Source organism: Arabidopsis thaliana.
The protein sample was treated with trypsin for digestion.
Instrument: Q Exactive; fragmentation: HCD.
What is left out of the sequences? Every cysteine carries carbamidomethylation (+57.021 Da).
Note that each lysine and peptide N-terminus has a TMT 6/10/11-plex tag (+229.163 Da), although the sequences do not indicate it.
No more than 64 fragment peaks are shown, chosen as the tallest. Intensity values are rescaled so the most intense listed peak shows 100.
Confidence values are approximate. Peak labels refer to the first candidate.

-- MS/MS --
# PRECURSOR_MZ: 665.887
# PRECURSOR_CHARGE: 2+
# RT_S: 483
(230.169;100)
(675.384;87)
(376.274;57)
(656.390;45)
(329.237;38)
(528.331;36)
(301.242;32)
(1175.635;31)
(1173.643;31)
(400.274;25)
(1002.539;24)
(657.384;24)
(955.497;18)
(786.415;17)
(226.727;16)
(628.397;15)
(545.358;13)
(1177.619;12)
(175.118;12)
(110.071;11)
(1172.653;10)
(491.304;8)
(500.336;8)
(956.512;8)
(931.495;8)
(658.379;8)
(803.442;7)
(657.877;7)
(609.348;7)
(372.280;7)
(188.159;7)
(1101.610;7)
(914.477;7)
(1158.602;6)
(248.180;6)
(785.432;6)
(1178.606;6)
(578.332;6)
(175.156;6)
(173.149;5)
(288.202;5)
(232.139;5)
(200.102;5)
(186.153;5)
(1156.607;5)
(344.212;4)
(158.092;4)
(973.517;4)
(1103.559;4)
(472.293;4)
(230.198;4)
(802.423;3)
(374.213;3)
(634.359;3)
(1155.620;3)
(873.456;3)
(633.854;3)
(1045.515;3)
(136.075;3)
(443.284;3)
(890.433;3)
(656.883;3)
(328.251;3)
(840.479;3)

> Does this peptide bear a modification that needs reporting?
No, there is none to report.

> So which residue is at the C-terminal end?
Lysine, written K.

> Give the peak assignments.
376.274  y1+
491.304  y2+
578.332  y3+
675.384  y4+
803.442  y5+
931.495  y6+
1002.539  y7+
329.237  b1+
400.274  b2+
528.331  b3+
656.390  b4+
840.479  b6+
955.497  b7+
785.432  y5-H2O+
786.415  y5-NH3+
914.477  y6-NH3+
301.242  a1+
372.280  a2+
500.336  a3+
628.397  a4+
656.883  precursor-H2O++
200.102  internal AQ
230.169  intact tag
657.384  b4+ iso1
658.379  b4+ iso2
956.512  b7+ iso1

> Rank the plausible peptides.
VAQQPSDK
Confidence: 99%
Probable co-eluting peptide: NVSSQGALGDR (2+), giving y1+ 175.118, b2+ 443.284, b6+ 802.423, b7+ 873.456, y9+ 890.433, b10+ 1158.602